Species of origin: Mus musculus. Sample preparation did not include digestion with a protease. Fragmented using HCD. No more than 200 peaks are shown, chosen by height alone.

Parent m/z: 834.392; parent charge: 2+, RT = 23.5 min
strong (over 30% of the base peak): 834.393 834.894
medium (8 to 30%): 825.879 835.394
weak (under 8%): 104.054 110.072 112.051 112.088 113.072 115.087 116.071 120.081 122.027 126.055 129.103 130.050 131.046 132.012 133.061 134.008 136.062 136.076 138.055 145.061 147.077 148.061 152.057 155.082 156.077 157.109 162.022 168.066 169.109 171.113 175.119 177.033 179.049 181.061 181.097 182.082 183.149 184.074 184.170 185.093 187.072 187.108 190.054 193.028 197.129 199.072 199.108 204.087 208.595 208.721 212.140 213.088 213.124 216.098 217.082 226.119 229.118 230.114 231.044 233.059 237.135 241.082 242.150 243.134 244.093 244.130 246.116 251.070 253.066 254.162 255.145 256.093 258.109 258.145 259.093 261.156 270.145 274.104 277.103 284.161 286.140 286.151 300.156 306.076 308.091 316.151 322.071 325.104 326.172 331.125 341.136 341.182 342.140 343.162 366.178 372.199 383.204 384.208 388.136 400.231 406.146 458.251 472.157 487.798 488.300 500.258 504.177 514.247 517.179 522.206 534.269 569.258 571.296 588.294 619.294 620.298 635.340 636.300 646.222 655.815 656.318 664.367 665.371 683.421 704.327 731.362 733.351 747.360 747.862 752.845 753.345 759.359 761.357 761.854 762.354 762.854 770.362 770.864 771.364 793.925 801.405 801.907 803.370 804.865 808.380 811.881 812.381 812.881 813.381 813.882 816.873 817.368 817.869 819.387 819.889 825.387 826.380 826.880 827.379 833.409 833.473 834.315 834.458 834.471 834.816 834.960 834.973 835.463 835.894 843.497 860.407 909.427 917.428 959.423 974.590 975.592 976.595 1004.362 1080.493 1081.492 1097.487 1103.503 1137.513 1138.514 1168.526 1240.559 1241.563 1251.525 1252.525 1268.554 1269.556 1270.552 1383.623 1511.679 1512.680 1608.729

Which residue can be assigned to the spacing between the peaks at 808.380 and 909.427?
The gap comes to 101.047. The residue that fits is threonine (T), residue mass 101.048.

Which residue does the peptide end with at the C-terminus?
Q, that is, glutamine.

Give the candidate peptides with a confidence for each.
RGASQAGMTGYGMPRQ
Est. probability: 99%

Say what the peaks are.
834.393 precursor++, 825.879 precursor-NH3++, 826.380 precursor-NH3++ iso1, 383.204 y3-NH3+, 826.880 precursor-NH3++ iso2, 761.357 b15++, 1268.554 b13+, 761.854 b15++ iso1, 825.387 precursor-H2O++, 1269.556 b13+ iso1, 1240.559 a13+, 400.231 y3+, 286.151 y2-NH3+, 762.354 b15++ iso2, 130.050 y1-NH3+, 136.076 Y immonium, 1137.513 b12+, 147.077 y1+, 1080.493 b11+, 1168.526 y11+, 827.379 precursor-NH3++ iso3, 1511.679 y15+, 1241.563 a13+ iso1, 384.208 y3-NH3+ iso1, 216.098 int(GAS), 112.088 R-NH3 immonium, 1097.487 y10+, 571.296 b6+, 759.359 b8+, 917.428 b10+, 1251.525 b13-NH3+, 1512.680 y15+ iso1, 752.845 b15-NH3++, 500.258 b5+, 808.380 y7+, 1270.552 b13+ iso2, 860.407 b9+, 1383.623 y13+, 104.054 M immonium, 753.345 b15-NH3++ iso1, 1138.514 b12+ iso1, 588.294 y5+, 372.199 b4+, 569.258 b12++, 1252.525 b13-NH3+ iso1, 514.247 y4-NH3+, 909.427 y8+, 731.362 a8+, 1081.492 b11+ iso1, 762.854 b15++ iso3